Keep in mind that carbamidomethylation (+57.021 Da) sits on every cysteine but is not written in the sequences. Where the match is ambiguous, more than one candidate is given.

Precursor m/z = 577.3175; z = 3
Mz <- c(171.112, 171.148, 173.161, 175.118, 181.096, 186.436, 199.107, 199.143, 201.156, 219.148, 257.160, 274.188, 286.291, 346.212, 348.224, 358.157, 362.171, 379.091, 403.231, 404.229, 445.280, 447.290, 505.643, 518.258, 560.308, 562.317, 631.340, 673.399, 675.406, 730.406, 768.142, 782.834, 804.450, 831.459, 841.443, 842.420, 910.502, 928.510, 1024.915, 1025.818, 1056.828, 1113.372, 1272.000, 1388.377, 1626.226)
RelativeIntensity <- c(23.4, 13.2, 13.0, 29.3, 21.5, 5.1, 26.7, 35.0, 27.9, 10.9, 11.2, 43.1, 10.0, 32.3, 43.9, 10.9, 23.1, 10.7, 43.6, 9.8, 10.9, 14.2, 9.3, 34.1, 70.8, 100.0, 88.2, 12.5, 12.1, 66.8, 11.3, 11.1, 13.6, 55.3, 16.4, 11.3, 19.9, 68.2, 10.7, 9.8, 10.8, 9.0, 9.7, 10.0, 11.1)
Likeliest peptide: [Dimethyl]-AVFVDLEPTVIDEVR (prob. 0.90)
Mods: dimethylation on the N-terminus
Molecular formula: C79H128N18O25
Precursor error: +0.5 ppm
Matched intensity: 64%
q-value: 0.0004
Measured neutral mass: 1728.931 Da
Residues the ladder does not order: A1-V2
Peak assignments:
| m/z | ion |
|---|---|
| 175.118 | y1 |
| 274.188 | y2 |
| 403.231 | y3 |
| 518.258 | y4 |
| 631.340 | y5 |
| 730.406 | y6 |
| 831.459 | y7 |
| 928.510 | y8 |
| 199.143 | b2 |
| 346.212 | b3 |
| 445.280 | b4 |
| 560.308 | b5 |
| 673.399 | b6 |
| 257.160 | y2-17 |
| 910.502 | y8-18 |
| 171.148 | a2 |
| 171.112 | internal PT-28 |
| 181.096 | internal PT-18 |
| 199.107 | internal PT |
| 362.171 | internal FVD |

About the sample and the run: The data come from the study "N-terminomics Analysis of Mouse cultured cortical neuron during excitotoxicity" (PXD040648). Organism of origin: Mus musculus. Sample details: strain: C57BL/6; material: primary cortical neurons (embryonic, 7 days in vitro); medium: neurobasal medium with B27; extract: N-terminal peptide enrichment (TAILS); fraction: fraction 2. Digestion: trypsin. Acquisition: HCD on LTQ Orbitrap.